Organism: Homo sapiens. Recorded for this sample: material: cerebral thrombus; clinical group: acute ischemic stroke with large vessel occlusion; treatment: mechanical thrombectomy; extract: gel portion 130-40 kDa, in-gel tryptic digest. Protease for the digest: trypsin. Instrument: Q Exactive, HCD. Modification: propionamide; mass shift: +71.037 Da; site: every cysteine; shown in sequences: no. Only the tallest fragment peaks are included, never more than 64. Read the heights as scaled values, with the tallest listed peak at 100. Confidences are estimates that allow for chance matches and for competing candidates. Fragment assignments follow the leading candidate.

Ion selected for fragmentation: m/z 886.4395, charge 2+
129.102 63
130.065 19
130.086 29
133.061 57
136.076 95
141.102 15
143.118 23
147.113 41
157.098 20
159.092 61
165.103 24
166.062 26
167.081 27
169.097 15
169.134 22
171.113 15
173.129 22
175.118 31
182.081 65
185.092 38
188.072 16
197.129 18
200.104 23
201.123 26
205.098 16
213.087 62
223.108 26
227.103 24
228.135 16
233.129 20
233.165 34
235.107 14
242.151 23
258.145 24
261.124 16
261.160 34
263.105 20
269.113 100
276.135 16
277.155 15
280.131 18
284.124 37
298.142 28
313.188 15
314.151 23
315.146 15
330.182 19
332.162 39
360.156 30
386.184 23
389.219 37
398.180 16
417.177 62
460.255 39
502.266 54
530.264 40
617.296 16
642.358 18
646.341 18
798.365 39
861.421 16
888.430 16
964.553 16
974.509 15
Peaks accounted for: y1 +Y at 182.081 | y2 +S at 269.113 | y7 at 798.365 | b2 +FI at 261.160 | b3 +Q at 389.219 | b4 +A at 460.255 | b5 +W at 646.341 | b7 +QS at 861.421 | b8 +L at 974.509 | a2 at 233.165 | int(GIS) at 258.145 | int(IQA) at 313.188 | int(PDF) at 360.156 | int(QAW) at 386.184 | int(PDFG) at 417.177 | int(PDFGI) at 530.264 | int(PDFGIS) at 617.296 | immonium Y at 136.076 | immonium W at 159.092
First choice: FIQAWQSLPDFGISY (confidence 99%)
PTMs: none | Chemical formula: C86H118N18O23 | Calculated mass: 1770.8617 Da | Error: +1.5 ppm | Explained intensity: 40% | Bonds covered: 8 of 14 | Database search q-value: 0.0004 | Protein: Fermitin family homolog 3 (FERMT3, Q86UX7) | Protein's organism: Homo sapiens | Peptide ends: one end was not made by the enzyme | Residues whose order the peaks leave open: F1-I2, Q6-S7, P9-I13